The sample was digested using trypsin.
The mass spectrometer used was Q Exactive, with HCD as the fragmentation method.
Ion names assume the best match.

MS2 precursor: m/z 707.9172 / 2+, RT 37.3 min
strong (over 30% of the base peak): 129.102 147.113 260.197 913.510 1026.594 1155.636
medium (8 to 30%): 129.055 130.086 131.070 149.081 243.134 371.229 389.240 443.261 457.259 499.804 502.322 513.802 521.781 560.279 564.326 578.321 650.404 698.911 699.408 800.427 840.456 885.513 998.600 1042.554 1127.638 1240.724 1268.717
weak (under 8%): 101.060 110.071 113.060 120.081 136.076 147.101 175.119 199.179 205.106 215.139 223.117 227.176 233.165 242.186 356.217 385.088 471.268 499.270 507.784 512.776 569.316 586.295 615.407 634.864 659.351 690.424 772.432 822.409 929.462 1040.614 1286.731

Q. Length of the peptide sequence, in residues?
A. The peptide is 12 residues long.

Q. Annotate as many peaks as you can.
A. 1155.64 = b10 | 260.20 = y2 | 147.11 = y1 | 129.10 = y1-18 | 913.51 = b8 | 1026.59 = b9 | 578.32 = b10^2 | 130.09 = y1-17 | 1268.72 = b11 | 650.40 = y11^2 | 1127.64 = a10 | 371.23 = y3-18 | 1240.72 = a11 | 513.80 = b9^2 | 457.26 = b8^2 | 998.60 = a9 | 502.32 = y4 | 389.24 = y3 | 699.41 = parent-17^2 | 800.43 = b7 | 885.51 = a8 | 243.13 = int LE | 698.91 = parent-18^2 | 242.19 = y2-18 | 634.86 = b11^2 | 215.14 = int TL | 586.30 = b5 | 227.18 = int LL | 356.22 = int LLE | 199.18 = int LL-28 | 569.32 = b10-18^2 | 471.27 = b4 | 615.41 = y5 | 772.43 = a7

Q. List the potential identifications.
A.
1. DAKRDTLLLELK	near certain, 99%

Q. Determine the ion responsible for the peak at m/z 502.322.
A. The ion at m/z 502.322 is y4, corresponding to the last 4 residues (LELK), charge 1+.

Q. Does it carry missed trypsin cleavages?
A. Yes; the enzyme missed 2, after K3 and R4.

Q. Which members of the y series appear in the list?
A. y1, y2, y3, y4, y5 and y11.